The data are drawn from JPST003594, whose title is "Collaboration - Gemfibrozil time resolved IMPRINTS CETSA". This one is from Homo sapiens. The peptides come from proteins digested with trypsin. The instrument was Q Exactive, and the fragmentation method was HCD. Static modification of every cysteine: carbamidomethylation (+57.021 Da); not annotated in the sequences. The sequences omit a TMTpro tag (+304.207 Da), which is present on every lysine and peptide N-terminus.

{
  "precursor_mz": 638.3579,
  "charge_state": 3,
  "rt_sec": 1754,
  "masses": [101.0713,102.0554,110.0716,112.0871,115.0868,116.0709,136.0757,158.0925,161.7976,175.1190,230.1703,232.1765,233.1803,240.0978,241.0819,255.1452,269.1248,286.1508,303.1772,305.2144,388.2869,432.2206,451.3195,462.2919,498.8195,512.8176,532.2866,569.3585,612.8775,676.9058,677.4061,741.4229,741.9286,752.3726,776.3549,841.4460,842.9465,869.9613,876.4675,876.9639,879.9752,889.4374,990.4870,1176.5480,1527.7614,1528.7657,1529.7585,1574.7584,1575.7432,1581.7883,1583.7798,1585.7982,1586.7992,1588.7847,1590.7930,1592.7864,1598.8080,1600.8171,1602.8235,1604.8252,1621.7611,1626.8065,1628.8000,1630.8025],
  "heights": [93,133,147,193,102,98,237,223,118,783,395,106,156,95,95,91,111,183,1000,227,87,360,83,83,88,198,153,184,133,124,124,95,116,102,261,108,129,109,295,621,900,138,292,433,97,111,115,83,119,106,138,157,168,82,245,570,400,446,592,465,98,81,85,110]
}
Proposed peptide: KGETLSQEEQR
P(correct): 99%
PTMs: only the fixed ones
Calculated mass: 1912.0511 Da
Explained intensity: 38%
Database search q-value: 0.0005
Protein match: Choline/ethanolamine kinase (CHKB, Q9Y259)
Labelled peaks: 175.1190 = y1, 303.1772 = y2, 432.2206 = y3, 776.3549 = y6, 889.4374 = y7, 990.4870 = y8, 1176.5480 = y10, 462.2919 = b3^2, 512.8176 = b4^2, 569.3585 = b5^2, 612.8775 = b6^2, 676.9058 = b7^2, 741.4229 = b8^2, 158.0925 = y1-NH3, 286.1508 = y2-NH3, 101.0713 = immonium Q, 102.0554 = immonium E, 112.0871 = immonium R-NH3, 305.2144 = tag ion, 677.4061 = b7^2 M+1, 741.9286 = b8^2 M+1